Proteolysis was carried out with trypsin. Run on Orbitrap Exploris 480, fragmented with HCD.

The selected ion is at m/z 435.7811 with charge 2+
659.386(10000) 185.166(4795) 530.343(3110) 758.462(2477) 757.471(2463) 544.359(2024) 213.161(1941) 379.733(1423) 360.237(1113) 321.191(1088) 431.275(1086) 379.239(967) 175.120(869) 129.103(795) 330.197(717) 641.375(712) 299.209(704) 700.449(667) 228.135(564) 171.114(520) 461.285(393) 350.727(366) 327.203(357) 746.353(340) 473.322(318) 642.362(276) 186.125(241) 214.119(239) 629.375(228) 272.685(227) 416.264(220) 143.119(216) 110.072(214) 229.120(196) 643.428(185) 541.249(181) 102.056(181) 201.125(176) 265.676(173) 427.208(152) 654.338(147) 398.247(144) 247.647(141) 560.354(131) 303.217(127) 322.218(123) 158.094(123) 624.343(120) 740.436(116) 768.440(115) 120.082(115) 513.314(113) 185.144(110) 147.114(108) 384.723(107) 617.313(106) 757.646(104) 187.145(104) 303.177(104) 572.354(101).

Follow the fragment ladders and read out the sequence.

The precursor at m/z 435.7811, charge 2+, has a neutral mass of 869.548 Da.

Stepping through the y ions from the C-terminus, beginning from water plus a proton (19.018):
y1 147.114: +128.096 = K
y2 303.217: +156.103 = R
y3 360.237: +57.020 = G
y4 431.275: +71.038 = A
y5 544.359: +113.084 = L/I
y6 643.428: +99.069 = V
y7 700.449: +57.021 = G
y8 757.471: +57.022 = G
From the last y ion to the whole peptide (MH+): 113.08 = L/I

Series: b; read from: N-terminus; start: a proton (1.007):
b2 171.114: +170.107 = possibly A + V, or G + L/I (order not shown)
b3 228.135: +57.021 = G
b4 327.203: +99.068 = V

Result: IGGVLAGRK, 869.545 Da (calculated). The masses do not tell L from I, so that choice is not read from the ladders.

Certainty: 0.99
Identified fragments:
y1-H2O	129.10
a2	143.12
y1	147.11
b2	171.11
GGV internal	214.12
b3	228.14
y5 2+	272.69
a4	299.21
y2	303.22
y6 2+	322.22
b4	327.20
y7 2+	350.73
y3	360.24
y8 2+	379.24
y4	431.28
y5	544.36
y6	643.43
y7	700.45
y8	757.47